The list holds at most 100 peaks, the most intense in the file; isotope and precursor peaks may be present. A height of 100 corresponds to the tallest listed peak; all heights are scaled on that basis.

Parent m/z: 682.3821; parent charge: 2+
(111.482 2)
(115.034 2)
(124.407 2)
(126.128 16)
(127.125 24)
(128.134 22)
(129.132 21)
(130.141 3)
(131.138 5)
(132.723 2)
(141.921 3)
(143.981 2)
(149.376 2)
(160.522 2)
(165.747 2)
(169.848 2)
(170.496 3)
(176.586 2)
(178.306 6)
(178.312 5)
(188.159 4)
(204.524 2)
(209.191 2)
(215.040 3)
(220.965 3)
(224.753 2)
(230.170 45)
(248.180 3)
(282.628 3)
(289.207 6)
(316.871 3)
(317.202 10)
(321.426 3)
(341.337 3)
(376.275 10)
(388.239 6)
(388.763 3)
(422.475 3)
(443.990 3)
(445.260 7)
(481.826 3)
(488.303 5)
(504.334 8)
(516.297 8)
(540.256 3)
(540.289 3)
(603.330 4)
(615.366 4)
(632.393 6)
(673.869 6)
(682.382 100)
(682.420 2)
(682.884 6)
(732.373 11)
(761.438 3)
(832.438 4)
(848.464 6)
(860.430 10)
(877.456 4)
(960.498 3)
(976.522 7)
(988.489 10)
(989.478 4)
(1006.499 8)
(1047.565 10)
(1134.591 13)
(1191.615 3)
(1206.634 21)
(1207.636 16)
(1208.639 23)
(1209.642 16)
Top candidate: (+229.16)-SAGASEQQK(+229.16), probability 99%
Mods: a TMT 6/10/11-plex tag on the N-terminus and a TMT 6/10/11-plex tag on K9 | Monoisotopic mass: 1362.7509 Da | Precursor mass error: -0.9 ppm | Explained intensity: 67% | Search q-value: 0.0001 | Measured neutral mass: 1362.750 Da
Marked peaks: 376.28: y1+ | 504.33: y2+ | 632.39: y3+ | 761.44: y4+ | 848.46: y5+ | 976.52: y7+ | 1047.57: y8+ | 317.20: b1+ | 388.24: b2+ | 445.26: b3+ | 516.30: b4+ | 603.33: b5+ | 732.37: b6+ | 860.43: b7+ | 988.49: b8+ | 615.37: y3-NH3+ | 289.21: a1+ | 488.30: a4+ | 832.44: a7+ | 960.50: a8+ | 673.87: parent-NH3++ | 682.38: parent++ | 230.17: whole tag | 126.13: tag reporter | 127.13: tag reporter | 128.13: tag reporter | 129.13: tag reporter | 130.14: tag reporter | 131.14: tag reporter | 682.88: parent++ iso1

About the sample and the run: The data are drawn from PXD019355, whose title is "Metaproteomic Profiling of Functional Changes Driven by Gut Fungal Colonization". Biological source: Mus musculus. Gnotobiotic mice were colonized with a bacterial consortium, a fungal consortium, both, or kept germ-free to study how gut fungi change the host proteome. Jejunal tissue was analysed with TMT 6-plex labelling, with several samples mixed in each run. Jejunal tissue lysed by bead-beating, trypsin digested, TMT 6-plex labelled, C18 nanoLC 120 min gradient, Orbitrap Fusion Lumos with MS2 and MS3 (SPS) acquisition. Sample details: material: jejunal tissue. The protein sample was treated with trypsin for digestion. Spectra were acquired by HCD fragmentation; the instrument was Orbitrap Fusion Lumos.